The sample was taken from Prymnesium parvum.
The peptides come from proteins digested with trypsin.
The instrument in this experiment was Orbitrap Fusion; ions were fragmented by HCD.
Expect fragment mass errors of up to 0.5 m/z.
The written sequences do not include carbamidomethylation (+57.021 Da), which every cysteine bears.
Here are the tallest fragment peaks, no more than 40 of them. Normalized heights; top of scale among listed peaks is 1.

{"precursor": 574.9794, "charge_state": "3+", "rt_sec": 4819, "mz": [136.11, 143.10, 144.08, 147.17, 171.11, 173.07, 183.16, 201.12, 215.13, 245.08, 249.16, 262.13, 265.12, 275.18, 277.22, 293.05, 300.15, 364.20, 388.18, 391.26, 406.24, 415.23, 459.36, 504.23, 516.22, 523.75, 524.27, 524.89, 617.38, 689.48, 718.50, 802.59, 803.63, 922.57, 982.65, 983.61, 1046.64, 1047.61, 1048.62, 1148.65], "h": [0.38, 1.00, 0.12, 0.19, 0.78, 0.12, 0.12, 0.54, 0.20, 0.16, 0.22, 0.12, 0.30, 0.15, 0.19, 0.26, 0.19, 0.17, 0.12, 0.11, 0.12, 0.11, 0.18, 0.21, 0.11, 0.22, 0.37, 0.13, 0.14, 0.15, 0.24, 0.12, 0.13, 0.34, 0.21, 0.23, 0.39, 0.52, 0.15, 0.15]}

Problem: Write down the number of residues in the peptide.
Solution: 15 residues long.

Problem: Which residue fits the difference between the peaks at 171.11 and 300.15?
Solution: Here the gap is 129.04, a match for glutamate (E) with its residue mass of 129.04.

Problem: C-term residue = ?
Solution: Lysine, symbol K.

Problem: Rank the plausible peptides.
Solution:
#1 VAEYLTPM[+15.9949]LTEALKK (99%)

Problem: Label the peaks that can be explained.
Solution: a2 at 143.10, b2 at 171.11, y9 at 1046.64, Imm-Y at 136.11, y9^2 at 524.27, b3 at 300.15, y1 at 147.17, y4 at 459.36, y2 at 275.18, y6 at 689.48, y14-H2O^2 at 803.63, y7 at 802.59, y3 or b7^2 at 388.18

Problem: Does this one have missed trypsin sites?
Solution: The missed-cleavage count is 1, with no cut after K14.

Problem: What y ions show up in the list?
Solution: y1, y2, y4, y6, y7 and y9.